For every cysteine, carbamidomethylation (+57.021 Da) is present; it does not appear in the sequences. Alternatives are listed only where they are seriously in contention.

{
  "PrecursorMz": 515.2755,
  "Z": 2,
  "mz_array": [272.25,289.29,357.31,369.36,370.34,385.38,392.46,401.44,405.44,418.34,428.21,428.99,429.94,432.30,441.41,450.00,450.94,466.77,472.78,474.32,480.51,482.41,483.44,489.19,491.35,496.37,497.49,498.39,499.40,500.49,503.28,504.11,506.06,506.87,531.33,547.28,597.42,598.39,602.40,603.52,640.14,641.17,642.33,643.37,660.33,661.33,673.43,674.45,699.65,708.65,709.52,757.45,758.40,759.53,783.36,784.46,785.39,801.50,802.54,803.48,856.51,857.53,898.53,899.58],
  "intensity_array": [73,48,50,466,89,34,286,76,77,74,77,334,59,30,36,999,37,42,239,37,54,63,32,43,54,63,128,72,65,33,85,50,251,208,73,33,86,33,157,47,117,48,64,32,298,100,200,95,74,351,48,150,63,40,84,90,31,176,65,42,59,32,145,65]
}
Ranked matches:
1. MPQAAIEAAK - 99%
Modifications: none
Molecular formula: C44H76N12O14S
Calculated monoisotopic mass: 1028.5325 Da
Error: +3.9 ppm
Bonds covered: 7 of 9
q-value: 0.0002
Order not shown by the fragments: A8-K10
Matched peaks: y3 (289.29) | y4 (418.34) | y5 (531.33) | y6 (602.40) | y7 (673.43) | y8 (801.50) | y9 (898.53) | y9²⁺ (450.00) | b3 (357.31) | b4 (428.21) | y3-NH3 (272.25) | y8-NH3 or a8 (784.46) | y6+i (603.52) | y7+i (674.45) | y8+i (802.54) | y9+i (899.58)

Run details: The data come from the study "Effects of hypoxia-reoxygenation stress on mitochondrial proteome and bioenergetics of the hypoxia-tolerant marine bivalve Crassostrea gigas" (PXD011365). The sample is from Magallana gigas. Experimental condition: material: gill mitochondria; extract: phosphoprotein-enriched mitochondrial proteins. Digestion: trypsin. Low-resolution MS/MS; allow 0.5 m/z on fragment masses.